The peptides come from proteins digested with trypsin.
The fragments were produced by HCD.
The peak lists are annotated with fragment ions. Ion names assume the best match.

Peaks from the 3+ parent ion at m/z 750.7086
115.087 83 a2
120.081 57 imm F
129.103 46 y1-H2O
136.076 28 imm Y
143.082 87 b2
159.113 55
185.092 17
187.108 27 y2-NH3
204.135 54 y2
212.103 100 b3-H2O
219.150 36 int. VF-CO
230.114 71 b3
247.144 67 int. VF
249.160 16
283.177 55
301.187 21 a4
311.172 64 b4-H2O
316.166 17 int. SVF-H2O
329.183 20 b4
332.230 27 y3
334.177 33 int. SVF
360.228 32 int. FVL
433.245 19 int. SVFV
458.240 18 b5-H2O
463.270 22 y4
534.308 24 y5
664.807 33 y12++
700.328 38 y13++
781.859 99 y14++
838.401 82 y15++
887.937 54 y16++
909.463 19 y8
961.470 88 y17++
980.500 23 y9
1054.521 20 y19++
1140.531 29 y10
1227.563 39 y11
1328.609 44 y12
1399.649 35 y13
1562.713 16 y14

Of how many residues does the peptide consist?
The peptide has 21 residues.

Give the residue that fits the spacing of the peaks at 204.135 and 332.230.
Taking the difference yields 128.095, in agreement with lysine (K), residue mass 128.095.

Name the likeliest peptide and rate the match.
AASVFVLYATSC[Carbamidomethyl]ANNFAMKGK
Reliability: very high